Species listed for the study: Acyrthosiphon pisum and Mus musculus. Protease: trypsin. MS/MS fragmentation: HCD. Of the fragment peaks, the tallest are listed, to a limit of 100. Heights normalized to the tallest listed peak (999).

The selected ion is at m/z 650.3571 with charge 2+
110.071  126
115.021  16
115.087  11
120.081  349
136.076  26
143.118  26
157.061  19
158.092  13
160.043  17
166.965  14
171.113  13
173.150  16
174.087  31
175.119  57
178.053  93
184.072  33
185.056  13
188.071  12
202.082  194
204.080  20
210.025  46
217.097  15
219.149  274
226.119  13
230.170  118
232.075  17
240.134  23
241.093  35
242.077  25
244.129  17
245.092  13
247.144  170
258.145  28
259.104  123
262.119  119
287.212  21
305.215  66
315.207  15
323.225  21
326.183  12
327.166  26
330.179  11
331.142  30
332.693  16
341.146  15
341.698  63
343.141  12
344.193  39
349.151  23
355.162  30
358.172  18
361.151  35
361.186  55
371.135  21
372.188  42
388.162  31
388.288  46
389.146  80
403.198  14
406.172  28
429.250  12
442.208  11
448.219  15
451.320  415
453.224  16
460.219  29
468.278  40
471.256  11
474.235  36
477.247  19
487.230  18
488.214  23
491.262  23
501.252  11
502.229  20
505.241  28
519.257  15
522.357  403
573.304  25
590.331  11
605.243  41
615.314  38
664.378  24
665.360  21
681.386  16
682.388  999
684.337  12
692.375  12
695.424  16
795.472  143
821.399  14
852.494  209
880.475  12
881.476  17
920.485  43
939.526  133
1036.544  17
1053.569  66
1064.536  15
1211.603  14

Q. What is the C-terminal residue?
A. Lysine (K).

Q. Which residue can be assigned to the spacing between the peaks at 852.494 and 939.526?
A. Taking the difference yields 87.032, in agreement with serine (S), residue mass 87.032.

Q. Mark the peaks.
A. y1 (451.320) | y2 (522.357) | y3 (682.388) | y4 (795.472) | y5 (852.494) | y6 (939.526) | y7 (1053.569) | b2 (247.144) | b3 (361.186) | b4 (448.219) | b5 (505.241) | y3-H2O (664.378) | y3-NH3 (665.360) | y7-NH3 (1036.544) | b5-H2O (487.230) | b5-NH3 (488.214) | a2 (219.149) | a5 (477.247) | internal GI-CO (143.118) | internal GI (171.113) | internal NS-CO (174.087) | internal NS-H2O (184.072) | internal NS (202.082) | internal C[Carbamidomethyl]A-CO (204.080) | internal C[Carbamidomethyl]A (232.075) | internal SGI-H2O (240.134) | internal NSG-H2O (241.093) | internal SGI (258.145) | internal NSG (259.104) | internal FN (262.119) | internal GIC[Carbamidomethyl] (331.142) | internal FNS (349.151) | internal NSGI (372.188) | internal FNSG (406.172) | immonium F (120.081) | cleaved tag (305.215)

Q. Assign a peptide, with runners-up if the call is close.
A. VFNSGIC[Carbamidomethyl]AK[TMTpro] (99%)